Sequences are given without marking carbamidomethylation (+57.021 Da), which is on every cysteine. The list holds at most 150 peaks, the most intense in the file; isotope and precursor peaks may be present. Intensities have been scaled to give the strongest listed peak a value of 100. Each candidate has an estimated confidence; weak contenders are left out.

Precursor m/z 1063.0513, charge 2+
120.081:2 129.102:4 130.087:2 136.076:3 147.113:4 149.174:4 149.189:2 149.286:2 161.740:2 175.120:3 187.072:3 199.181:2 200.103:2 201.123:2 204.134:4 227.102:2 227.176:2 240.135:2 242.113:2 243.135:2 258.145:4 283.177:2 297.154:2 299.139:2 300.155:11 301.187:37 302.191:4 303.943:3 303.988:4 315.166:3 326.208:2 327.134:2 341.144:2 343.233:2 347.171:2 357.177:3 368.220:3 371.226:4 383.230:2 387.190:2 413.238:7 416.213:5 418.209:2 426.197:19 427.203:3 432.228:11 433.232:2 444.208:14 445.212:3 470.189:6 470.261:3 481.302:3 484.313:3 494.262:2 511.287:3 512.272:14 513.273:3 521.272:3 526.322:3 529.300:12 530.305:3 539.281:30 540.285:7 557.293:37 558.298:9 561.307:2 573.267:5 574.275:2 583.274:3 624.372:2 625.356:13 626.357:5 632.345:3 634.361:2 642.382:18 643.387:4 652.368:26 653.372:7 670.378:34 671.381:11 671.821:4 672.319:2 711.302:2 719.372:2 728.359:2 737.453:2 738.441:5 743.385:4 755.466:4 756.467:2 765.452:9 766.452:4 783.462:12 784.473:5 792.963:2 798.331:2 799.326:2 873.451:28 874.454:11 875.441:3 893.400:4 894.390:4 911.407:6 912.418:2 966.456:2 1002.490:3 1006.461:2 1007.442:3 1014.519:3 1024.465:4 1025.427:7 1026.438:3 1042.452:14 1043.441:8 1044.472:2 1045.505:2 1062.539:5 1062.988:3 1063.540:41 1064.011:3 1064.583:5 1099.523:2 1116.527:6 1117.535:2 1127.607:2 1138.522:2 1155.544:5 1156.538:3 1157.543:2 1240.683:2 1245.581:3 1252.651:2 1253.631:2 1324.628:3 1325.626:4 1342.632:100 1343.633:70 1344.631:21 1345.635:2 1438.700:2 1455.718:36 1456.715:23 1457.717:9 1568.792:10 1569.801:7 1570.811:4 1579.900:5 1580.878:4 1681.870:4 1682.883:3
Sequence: SGLGELILPENEPGSSIMPGK
Certainty: 99%
Modified residues: none
Chemical formula: C92H153N23O32S
Monoisotopic mass: 2124.0773 Da
Protein: Fumarate hydratase, mitochondrial (FH, P07954)
Location: 351-371
Taxon: Homo sapiens
Neutral mass: 2124.088 Da
Assignments: 129.10: y1-H2O | 130.09: y1-NH3 | 147.11: y1 | 187.07: internal GE | 199.18: internal LI-CO | 201.12: internal SI | 204.13: y2 | 227.10: internal PE | 227.18: internal LI | 240.14: b3-H2O | 242.11: internal PGS | 243.14: internal EL | 258.15: b3 | 283.18: y3-H2O | 297.15: b4-H2O | 300.16: internal LGE | 301.19: y3 | 302.19: y3 isotope | 315.17: b4 | 341.14: internal PEN | 357.18: internal GLGE | 413.24: internal LGEL | 416.21: a5 | 426.20: b5-H2O | 427.20: b5-H2O isotope | 432.23: y4 | 433.23: y4 isotope | 444.21: b5 | 445.21: b5 isotope | 470.19: internal PENE | 529.30: a6 | 530.31: a6 isotope | 539.28: b6-H2O | 540.29: b6-H2O isotope | 557.29: b6 | 558.30: b6 isotope | 573.27: internal PGSSIM | 574.28: internal PGSSIM isotope | 632.35: y6 | 642.38: a7 | 643.39: a7 isotope | 652.37: b7-H2O | 653.37: b7-H2O isotope | 670.38: b7 | 671.38: b7 isotope | 671.82: y13 2+ | 672.32: y13 2+ isotope | 719.37: y7 | 728.36: y14 2+ | 755.47: a8 | 756.47: a8 isotope | 765.45: b8-H2O | 766.45: b8-H2O isotope | 783.46: b8 | 873.45: y9 | 874.45: y9 isotope | 1002.49: y10 | 1099.52: y11-NH3 | 1116.53: y11 | 1117.54: y11 isotope | 1245.58: y12 | 1252.65: b12 | 1324.63: y13-H2O | 1325.63: y13-H2O isotope | 1342.63: y13 | 1343.63: y13 isotope | 1344.63: y13 2nd isotope | 1345.64: y13 3rd isotope | 1438.70: y14-NH3 | 1455.72: y14 | 1456.72: y14 isotope | 1457.72: y14 2nd isotope | 1568.79: y15 | 1569.80: y15 isotope | 1570.81: y15 2nd isotope | 1681.87: y16 | 1682.88: y16 isotope

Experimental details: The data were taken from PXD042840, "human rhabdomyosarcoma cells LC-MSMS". Origin (species): Homo sapiens. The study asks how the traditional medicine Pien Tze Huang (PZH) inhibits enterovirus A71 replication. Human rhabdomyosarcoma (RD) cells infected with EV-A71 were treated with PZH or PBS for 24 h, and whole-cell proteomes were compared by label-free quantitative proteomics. Sample conditions: strain: RD cell line; EV-A71 strain H; material: cells; medium: DMEM with 2% FBS; treatment: EV-A71 infection + Pien Tze Huang; dose: 20 µg/mL Pien Tze Huang; MOI 0.01; time: 24 h. Digestion was done with trypsin. Instrument used: Q Exactive HF. Fragmentation used: HCD.